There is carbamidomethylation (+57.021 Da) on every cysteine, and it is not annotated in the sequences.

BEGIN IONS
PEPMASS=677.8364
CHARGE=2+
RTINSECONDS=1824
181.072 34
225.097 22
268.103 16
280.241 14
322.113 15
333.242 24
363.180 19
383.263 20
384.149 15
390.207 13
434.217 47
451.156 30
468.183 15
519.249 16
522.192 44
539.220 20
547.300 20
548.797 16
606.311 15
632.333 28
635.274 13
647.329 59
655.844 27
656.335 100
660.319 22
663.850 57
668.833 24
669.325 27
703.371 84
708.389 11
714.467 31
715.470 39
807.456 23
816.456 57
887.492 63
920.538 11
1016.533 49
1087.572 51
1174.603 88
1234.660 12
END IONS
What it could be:
1. [Carbamyl]-HSAEAIALEQSR, 0.99
Molecular formula: C55H91N19O21 | Calculated monoisotopic mass: 1353.6637 Da | Precursor mass error: -4.0 ppm | Cleavages seen: 9 of 11 | Protein match: Histone-lysine N-methyltransferase EHMT2 (EHMT2, Q96KQ7) | Residues: 1177-1188 | Taxon: Homo sapiens | Order taken from the database: Q10-R12
Explained peaks: 181.072 is b_1 | 268.103 is b_2 | 390.207 is y_3 | 468.183 is b_4 | 519.249 is y_4 | 539.220 is b_5 | 632.333 is y_5 | 668.833 is parent-18^2 | 669.325 is parent-17^2 | 703.371 is y_6 | 816.456 is y_7 | 887.492 is y_8 | 1016.533 is y_9 | 1087.572 is y_10 | 1174.603 is y_11

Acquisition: The sample originates from Homo sapiens. Sample conditions: strain: BT-474; material: cultured breast cancer cells; extract: full proteome, hydrophilic strong anion exchange fractionation; fraction: 9. Protease: trypsin. Acquired with HCD fragmentation.